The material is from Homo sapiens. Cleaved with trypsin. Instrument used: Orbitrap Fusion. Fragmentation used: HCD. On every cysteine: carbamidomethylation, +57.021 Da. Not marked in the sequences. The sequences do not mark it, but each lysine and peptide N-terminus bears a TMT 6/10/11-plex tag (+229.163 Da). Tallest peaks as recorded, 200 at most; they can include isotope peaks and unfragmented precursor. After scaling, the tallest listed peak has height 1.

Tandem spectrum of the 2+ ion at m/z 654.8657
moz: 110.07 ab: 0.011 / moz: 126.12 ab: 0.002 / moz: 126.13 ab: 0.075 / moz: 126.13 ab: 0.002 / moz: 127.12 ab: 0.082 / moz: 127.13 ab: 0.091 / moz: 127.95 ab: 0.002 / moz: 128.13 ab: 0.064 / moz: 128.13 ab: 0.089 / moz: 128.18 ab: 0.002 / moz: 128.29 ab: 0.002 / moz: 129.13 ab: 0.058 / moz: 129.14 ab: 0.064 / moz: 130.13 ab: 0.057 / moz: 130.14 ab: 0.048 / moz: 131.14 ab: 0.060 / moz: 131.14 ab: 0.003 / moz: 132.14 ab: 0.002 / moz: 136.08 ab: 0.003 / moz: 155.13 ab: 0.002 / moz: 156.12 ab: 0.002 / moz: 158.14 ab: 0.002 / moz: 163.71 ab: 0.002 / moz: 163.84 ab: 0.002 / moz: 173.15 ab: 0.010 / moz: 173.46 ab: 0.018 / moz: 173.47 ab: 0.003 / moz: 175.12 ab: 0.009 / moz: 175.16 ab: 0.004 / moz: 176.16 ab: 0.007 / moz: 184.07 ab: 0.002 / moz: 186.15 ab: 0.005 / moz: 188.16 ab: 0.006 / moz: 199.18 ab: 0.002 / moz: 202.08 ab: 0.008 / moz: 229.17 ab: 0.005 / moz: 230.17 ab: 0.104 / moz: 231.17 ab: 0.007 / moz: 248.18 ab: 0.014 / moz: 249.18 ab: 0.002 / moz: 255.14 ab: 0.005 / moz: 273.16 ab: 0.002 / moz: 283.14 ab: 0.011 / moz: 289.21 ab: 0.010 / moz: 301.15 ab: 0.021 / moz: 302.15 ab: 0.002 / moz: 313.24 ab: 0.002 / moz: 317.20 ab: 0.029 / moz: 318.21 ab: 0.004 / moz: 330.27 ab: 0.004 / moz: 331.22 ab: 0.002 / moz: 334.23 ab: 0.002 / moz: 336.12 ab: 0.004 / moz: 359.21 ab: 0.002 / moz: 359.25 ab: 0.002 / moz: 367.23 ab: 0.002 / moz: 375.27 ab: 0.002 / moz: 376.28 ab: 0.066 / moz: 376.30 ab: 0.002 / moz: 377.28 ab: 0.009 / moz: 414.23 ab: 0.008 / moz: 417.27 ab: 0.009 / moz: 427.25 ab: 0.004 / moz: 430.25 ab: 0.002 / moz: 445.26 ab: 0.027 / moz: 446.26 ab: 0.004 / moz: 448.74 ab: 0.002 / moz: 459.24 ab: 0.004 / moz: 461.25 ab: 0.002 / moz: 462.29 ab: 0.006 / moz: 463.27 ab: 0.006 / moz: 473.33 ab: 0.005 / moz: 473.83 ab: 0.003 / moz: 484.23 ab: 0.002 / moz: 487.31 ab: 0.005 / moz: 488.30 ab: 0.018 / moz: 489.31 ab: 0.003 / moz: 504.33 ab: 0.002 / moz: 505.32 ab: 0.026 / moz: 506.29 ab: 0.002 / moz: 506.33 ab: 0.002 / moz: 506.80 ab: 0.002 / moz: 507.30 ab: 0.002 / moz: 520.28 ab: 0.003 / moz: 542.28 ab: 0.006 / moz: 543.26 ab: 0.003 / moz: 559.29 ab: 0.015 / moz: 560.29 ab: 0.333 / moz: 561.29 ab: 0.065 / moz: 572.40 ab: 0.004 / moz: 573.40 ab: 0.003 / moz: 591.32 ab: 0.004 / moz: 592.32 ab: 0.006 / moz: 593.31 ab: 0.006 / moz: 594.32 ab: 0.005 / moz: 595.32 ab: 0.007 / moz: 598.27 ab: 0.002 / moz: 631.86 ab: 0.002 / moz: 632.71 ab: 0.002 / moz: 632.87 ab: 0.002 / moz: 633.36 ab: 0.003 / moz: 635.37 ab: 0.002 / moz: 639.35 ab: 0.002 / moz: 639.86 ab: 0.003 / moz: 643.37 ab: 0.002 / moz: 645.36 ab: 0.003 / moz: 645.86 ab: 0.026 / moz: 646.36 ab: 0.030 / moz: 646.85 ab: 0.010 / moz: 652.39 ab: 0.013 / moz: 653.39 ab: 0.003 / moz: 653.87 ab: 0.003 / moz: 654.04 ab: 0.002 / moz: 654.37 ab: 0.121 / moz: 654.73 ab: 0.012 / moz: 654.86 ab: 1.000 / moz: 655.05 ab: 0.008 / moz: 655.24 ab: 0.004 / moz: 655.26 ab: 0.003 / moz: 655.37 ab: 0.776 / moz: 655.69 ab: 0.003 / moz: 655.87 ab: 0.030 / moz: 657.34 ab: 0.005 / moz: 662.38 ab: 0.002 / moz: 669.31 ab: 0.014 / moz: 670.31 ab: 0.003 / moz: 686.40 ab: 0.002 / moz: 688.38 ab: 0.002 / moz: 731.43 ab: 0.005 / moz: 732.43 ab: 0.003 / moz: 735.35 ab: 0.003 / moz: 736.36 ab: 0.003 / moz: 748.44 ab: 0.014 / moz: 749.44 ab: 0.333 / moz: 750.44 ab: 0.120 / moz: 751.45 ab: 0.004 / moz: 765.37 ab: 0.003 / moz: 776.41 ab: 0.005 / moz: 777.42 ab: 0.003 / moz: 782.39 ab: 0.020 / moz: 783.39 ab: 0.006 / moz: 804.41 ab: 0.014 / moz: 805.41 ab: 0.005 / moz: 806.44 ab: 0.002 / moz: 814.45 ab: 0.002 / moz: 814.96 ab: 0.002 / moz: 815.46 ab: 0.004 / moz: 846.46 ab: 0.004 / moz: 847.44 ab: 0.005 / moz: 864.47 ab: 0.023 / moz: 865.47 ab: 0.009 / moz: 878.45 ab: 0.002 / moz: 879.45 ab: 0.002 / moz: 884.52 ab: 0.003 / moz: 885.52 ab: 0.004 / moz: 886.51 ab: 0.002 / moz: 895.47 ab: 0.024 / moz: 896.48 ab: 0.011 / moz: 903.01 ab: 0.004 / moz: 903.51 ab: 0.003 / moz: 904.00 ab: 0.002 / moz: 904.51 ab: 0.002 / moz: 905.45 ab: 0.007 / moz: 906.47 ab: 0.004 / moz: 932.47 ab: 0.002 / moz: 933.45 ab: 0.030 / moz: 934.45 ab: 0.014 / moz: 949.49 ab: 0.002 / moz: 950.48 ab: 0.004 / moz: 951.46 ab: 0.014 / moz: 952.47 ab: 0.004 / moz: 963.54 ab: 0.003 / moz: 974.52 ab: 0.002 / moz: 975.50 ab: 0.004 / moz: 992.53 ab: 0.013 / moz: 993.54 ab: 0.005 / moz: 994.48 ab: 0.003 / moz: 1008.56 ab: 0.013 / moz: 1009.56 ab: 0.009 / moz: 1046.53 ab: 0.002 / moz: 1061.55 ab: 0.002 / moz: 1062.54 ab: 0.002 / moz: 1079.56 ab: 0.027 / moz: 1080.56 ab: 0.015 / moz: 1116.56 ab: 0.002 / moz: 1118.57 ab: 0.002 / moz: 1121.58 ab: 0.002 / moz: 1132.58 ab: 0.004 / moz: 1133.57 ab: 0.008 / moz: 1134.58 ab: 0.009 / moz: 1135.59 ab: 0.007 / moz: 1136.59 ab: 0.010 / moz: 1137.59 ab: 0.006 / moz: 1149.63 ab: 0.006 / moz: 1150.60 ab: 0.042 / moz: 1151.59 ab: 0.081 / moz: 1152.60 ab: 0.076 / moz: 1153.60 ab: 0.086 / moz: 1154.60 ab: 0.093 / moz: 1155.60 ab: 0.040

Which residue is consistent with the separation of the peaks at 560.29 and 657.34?
The spacing of 97.05 matches proline (P), whose residue mass is 97.05.

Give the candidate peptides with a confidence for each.
* SQDPFEK, 0.99

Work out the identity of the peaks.
376.28 (y1+); 505.32 (y2+); 652.39 (y3+); 749.44 (y4+); 864.47 (y5+); 992.53 (y6+); 317.20 (b1+); 445.26 (b2+); 560.29 (b3+); 657.34 (b4+); 804.41 (b5+); 933.45 (b6+); 359.25 (y1-NH3+); 487.31 (y2-H2O+); 635.37 (y3-NH3+); 731.43 (y4-H2O+); 846.46 (y5-H2O+); 847.44 (y5-NH3+); 974.52 (y6-H2O+); 975.50 (y6-NH3+); 427.25 (b2-H2O+); 542.28 (b3-H2O+); 543.26 (b3-NH3+); 289.21 (a1+); 417.27 (a2+); 776.41 (a5+); 645.86 (prec-H2O++); 646.36 (prec-NH3++); 654.86 (prec++); 230.17 (tag ion); 126.12 (reporter ion); 126.13 (reporter ion); 126.13 (reporter ion); 127.12 (reporter ion); 127.13 (reporter ion); 128.13 (reporter ion); 128.13 (reporter ion); 129.13 (reporter ion); 129.14 (reporter ion); 130.13 (reporter ion); 130.14 (reporter ion); 131.14 (reporter ion); 131.14 (reporter ion); 132.14 (reporter ion isotope); 231.17 (tag ion isotope); 318.21 (b1+ isotope); 377.28 (y1+ isotope); 446.26 (b2+ isotope); 506.33 (y2+ isotope); 561.29 (b3+ isotope); 646.85 (prec-NH3++ isotope); 653.39 (y3+ isotope); 732.43 (y4-H2O+ isotope); 750.44 (y4+ isotope); 751.45 (y4+ 2nd isotope); 777.42 (a5+ isotope); 805.41 (b5+ isotope); 865.47 (y5+ isotope); 934.45 (b6+ isotope); 993.54 (y6+ isotope)

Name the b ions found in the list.
b1, b2, b3, b4, b5 and b6.

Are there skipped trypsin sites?
Zero.

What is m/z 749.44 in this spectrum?
For m/z 749.44, the assignment is y4+: the last 4 residues (PFEK), charge 1+.

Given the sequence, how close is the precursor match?
The expected m/z is 654.8636, making the error +3.2 ppm.